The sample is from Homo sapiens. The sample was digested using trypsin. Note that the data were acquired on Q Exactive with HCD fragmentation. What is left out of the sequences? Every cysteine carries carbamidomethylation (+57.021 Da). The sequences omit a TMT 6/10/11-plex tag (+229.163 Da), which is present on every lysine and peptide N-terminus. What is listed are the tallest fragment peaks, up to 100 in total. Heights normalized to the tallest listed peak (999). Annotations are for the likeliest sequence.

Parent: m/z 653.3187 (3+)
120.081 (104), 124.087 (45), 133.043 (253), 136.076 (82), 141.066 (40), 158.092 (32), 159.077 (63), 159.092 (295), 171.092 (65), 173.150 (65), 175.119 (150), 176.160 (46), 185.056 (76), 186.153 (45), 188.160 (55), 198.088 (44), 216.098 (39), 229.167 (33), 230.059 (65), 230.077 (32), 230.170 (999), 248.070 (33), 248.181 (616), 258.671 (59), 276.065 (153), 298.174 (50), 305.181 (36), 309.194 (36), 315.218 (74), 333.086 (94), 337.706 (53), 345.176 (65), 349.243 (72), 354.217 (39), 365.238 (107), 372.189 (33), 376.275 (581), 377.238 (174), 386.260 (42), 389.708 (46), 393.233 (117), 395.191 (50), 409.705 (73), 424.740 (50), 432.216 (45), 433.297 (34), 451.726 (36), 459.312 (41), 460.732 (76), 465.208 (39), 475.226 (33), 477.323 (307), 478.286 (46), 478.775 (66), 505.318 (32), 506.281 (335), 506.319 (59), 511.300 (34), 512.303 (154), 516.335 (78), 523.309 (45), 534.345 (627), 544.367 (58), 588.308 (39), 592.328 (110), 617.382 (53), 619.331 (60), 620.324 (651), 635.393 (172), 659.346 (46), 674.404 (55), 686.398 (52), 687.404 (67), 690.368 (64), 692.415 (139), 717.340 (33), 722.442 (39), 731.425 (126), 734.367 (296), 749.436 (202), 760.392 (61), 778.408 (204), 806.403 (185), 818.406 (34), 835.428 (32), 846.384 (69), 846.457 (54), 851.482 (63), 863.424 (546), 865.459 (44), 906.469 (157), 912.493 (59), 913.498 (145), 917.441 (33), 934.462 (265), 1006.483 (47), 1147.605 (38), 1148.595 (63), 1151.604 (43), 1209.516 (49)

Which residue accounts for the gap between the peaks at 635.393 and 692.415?
The gap equals 57.022 and corresponds to glycine (G), which has a residue mass of 57.021.

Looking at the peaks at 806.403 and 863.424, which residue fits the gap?
Gap: 57.021 | Match: glycine (G) | Residue mass: 57.021

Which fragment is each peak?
{"imm. F": 120.081, "imm. C(cam)": 133.043, "GT-18 internal": 141.066, "GT internal": 159.077, "imm. W": 159.092, "GGT-18 internal": 198.088, "GGT internal": 216.098, "DGG internal": 230.077, "cleaved tag": 230.170, "CD-28 internal": 248.070, "y3-18^2+": 258.671, "CD internal": 276.065, "y4-18^2+": 309.194, "CDG internal": 333.086, "y5-18^2+": 337.706, "a1": 349.243, "y1": 376.275, "b1": 377.238, "y2-18": 459.312, "y2": 477.323, "a2": 478.286, "b2": 506.281, "y3-18": 516.335, "y3": 534.345, "a3": 592.328, "y4-18": 617.382, "b3": 620.324, "y4": 635.393, "y5-18": 674.404, "y5": 692.415, "y6-18": 731.425, "y6": 749.436, "a4": 778.408, "b4": 806.403, "a5": 835.428, "y7-18": 846.457, "b5": 863.424, "a6": 906.469, "b6-17": 917.441, "b6": 934.462, "y8-18": 1006.483, "b8": 1209.516}

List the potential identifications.
FENWGACDGGTGTK, 99%

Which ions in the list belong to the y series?
y1, y2, y3, y4, y5 and y6.